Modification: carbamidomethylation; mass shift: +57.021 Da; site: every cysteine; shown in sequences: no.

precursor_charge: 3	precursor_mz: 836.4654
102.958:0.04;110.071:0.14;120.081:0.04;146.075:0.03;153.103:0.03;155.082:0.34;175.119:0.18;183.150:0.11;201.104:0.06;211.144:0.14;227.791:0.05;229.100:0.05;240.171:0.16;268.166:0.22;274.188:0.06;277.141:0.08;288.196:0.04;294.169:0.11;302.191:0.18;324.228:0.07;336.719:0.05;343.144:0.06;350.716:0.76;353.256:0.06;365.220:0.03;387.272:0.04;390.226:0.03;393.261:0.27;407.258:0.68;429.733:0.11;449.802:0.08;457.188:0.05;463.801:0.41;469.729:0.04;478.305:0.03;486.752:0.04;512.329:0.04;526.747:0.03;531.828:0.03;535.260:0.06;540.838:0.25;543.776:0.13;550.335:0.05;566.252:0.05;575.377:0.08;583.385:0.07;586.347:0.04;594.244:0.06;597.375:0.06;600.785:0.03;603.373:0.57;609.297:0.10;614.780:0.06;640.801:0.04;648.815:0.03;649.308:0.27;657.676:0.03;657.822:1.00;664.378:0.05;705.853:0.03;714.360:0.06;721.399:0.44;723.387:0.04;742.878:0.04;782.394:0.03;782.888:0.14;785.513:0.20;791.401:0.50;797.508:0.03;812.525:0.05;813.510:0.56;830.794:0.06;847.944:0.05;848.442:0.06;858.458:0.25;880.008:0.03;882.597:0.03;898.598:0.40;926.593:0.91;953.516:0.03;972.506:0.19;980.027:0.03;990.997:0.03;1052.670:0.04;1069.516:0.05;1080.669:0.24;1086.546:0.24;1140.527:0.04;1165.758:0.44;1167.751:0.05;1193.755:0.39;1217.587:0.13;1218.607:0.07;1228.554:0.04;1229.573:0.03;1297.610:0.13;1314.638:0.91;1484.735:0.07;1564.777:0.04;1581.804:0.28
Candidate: HRIPVPILPGLPMNNHGNYIVR
Probability: 0.99
Modifications: none
Molecular formula: C114H183N35O27S
Monoisotopic mass: 2506.3743 Da
Error: +0.0 ppm
Bond coverage: 18 of 21
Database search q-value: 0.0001
Source protein: Electron transfer flavoprotein-ubiquinone oxidoreductase, mitochondrial (Etfdh, Q921G7)
Protein's organism: Mus musculus
Neutral mass: 2506.374 Da
Order not shown by the fragments: H1-R2, I3-V5
Annotated peaks: 110.07 is Imm-H, 155.08 is internal PG, 175.12 is y(1)+, 183.15 is internal IP-CO, 201.10 is internal PM-CO, 211.14 is internal IP, 229.10 is internal PM, 268.17 is internal LPG, 274.19 is y(2)+, 277.14 is b(2)-NH3+, 294.17 is b(2)+, 302.19 is b(5)++, 324.23 is internal PIL, 343.14 is internal PMN, 350.72 is b(6)++, 365.22 is internal PGLP, 387.27 is y(3)+, 390.23 is b(3)-NH3+, 429.73 is y(7)++, 457.19 is internal PMNN, 463.80 is b(8)++, 478.31 is internal PILPG, 486.75 is y(8)++, 512.33 is b(9)++, 531.83 is b(10)-H2O++, 535.26 is y(9)-NH3++, 540.84 is b(10)++, 543.78 is y(9)++, 550.34 is y(4)+, 575.38 is a(5)+, 586.35 is b(5)-NH3+, 594.24 is internal PMNNH, 597.38 is b(11)++, 600.79 is y(10)-NH3++, 603.37 is b(5)+, 609.30 is y(10)++, 649.31 is y(11)-NH3++, 657.82 is y(11)++, 664.38 is y(5)+, 705.85 is y(12)-NH3++, 714.36 is y(12)++, 721.40 is y(6)+, 742.88 is y(13)++, 782.89 is y(14)-NH3++, 785.51 is a(7)+, 791.40 is y(14)++, 813.51 is b(7)+, 830.79 is p-NH3+++, 847.94 is y(15)++, 848.44 is y(15)++ isotope, 858.46 is y(7)+, 898.60 is a(8)+, 926.59 is b(8)+, 972.51 is y(8)+, 1052.67 is a(10)+, 1069.52 is y(9)-NH3+, 1080.67 is b(10)+, 1086.55 is y(9)+, 1165.76 is a(11)+, 1193.76 is b(11)+, 1217.59 is y(10)+, 1297.61 is y(11)-NH3+, 1314.64 is y(11)+, 1484.74 is y(13)+, 1564.78 is y(14)-NH3+, 1581.80 is y(14)+

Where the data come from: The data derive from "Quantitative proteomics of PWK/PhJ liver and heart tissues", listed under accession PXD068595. Derived from Mus musculus. Study of the PWK/PhJ mouse as a model of diet-induced steatohepatitis with cardiac dysfunction. Male and female mice housed at thermoneutral or room temperature were fed chow or Western diet, and liver and heart tissues were profiled by label-free proteomics. Sample conditions: strain: PWK/PhJ; material: heart. The proteins underwent trypsin digestion. These are HCD spectra acquired on Orbitrap Exploris 480.